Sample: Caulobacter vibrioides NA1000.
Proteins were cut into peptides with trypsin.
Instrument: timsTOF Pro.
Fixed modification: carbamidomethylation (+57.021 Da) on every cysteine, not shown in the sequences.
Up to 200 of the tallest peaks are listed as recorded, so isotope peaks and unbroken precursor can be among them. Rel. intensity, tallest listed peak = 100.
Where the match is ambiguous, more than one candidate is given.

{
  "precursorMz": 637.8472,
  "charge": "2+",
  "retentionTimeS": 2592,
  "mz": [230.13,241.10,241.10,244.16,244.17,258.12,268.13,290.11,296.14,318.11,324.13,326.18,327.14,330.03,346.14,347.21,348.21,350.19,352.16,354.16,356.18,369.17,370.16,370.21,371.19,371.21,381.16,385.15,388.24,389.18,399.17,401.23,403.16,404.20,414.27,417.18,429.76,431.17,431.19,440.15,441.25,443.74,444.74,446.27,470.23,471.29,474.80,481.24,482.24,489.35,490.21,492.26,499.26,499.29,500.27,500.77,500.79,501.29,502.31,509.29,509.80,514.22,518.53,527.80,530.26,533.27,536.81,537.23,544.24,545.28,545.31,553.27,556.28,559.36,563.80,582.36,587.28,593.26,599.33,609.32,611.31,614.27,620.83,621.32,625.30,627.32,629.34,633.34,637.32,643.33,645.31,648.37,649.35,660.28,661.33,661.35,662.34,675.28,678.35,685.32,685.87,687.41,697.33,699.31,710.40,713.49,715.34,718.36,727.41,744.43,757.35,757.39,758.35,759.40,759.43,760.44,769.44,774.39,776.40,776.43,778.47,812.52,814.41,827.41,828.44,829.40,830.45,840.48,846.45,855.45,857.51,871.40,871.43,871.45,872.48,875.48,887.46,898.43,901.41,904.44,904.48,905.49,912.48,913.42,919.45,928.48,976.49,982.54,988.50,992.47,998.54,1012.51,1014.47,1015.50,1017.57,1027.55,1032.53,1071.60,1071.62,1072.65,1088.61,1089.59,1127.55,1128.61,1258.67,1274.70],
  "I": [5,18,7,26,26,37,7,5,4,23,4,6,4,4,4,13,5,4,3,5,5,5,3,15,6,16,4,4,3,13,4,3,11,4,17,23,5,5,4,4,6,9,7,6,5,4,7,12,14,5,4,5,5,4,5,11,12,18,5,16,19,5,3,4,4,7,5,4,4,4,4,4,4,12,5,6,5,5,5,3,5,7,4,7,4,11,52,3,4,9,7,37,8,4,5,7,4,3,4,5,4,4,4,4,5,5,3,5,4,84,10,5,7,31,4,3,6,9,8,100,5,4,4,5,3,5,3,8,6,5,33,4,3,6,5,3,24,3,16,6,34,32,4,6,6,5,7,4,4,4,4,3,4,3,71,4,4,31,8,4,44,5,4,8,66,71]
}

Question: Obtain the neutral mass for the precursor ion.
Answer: 1273.680 Da [(m/z − 1.00728) × 2].

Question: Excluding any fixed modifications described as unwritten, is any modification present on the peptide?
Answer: No.

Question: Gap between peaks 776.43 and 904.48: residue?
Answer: They sit 128.05 apart, and that matches glutamine (Q) (residue mass 128.06).

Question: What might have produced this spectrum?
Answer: WALQQFSGLPK
Match confidence: 99%

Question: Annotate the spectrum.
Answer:
y7: 776.43
y9: 1017.57
precursor: 1274.70
precursor-NH3^2: 629.34
y10: 1088.61
b2: 258.12
y6: 648.37
y8: 904.48
y8 isotope: 905.49
y10-NH3: 1071.60
y7-NH3: 759.40
y2: 244.17
y8-NH3: 887.46
y4: 414.27
b3: 371.21
y9^2: 509.29
b8-NH3: 901.41
LQQ internal: 370.21
b4-NH3: 482.24
b5: 627.32
y9-NH3^2: 500.77
b6-NH3: 757.35
b6: 774.39
y8-H2O^2: 443.74
b10: 1128.61
b6-NH3 isotope: 758.35
ALQQ internal: 441.25
a5: 599.33
a2: 230.13
b4: 499.26
QQF internal: 404.20
b5-H2O: 609.32

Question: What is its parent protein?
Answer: Malate dehydrogenase (mdh, B8GVT2), residues 128 to 138.